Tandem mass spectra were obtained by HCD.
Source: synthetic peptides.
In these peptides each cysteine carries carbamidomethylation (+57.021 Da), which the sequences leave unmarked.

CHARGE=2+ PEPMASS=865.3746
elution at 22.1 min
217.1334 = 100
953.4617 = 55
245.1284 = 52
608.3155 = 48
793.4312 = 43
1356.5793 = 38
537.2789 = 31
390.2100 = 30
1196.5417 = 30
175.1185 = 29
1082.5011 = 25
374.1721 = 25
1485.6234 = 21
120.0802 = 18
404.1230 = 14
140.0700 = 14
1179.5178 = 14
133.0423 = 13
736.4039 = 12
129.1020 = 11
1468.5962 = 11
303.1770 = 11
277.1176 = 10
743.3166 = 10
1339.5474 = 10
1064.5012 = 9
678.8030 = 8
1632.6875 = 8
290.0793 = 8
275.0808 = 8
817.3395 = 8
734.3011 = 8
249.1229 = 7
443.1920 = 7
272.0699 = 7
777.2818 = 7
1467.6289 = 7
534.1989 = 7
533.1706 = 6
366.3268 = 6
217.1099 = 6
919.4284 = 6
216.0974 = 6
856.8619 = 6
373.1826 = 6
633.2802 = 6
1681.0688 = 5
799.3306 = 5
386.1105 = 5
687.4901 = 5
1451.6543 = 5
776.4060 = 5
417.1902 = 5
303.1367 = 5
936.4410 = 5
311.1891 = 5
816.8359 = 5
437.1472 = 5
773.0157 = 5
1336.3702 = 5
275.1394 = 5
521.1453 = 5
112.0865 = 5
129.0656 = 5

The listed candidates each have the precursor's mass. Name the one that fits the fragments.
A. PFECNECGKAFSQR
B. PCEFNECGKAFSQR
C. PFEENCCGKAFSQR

A; PFECNECGKAFSQR. Per candidate, the matched b and y ions number 20 for A, 14 for B and 17 for C.

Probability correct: 0.99
Peak labels: 112.0865 [imm R-NH3]; 120.0802 [imm F]; 133.0423 [imm C(cam)]; 175.1185 [y1+]; 216.0974 [internal-SQ]; 217.1334 [a2+]; 245.1284 [b2+]; 249.1229 [internal-FE-CO]; 272.0699 [internal-EC-H2O]; 275.0808 [internal-CN]; 277.1176 [internal-FE]; 290.0793 [internal-EC]; 303.1770 [y2+]; 373.1826 [y3-NH3+]; 374.1721 [b3+]; 386.1105 [internal-ECN-H2O]; 390.2100 [y3+]; 404.1230 [internal-ECN]; 417.1902 [internal-CGKA]; 437.1472 [internal-FEC]; 534.1989 [b4+]; 537.2789 [y4+]; 608.3155 [y5+]; 678.8030 [y11++]; 734.3011 [y12-H2O++]; 736.4039 [y6+]; 743.3166 [y12++]; 776.4060 [y7-NH3+]; 777.2818 [b6+]; 793.4312 [y7+]; 816.8359 [y13++]; 817.3395 [y13++ M+1]; 856.8619 [precursor-NH3++]; 936.4410 [y8-NH3+]; 953.4617 [y8+]; 1064.5012 [y9-H2O+]; 1082.5011 [y9+]; 1179.5178 [y10-NH3+]; 1196.5417 [y10+]; 1339.5474 [y11-NH3+]; 1356.5793 [y11+]; 1467.6289 [y12-H2O+]; 1468.5962 [y12-NH3+]; 1485.6234 [y12+]; 1632.6875 [y13+]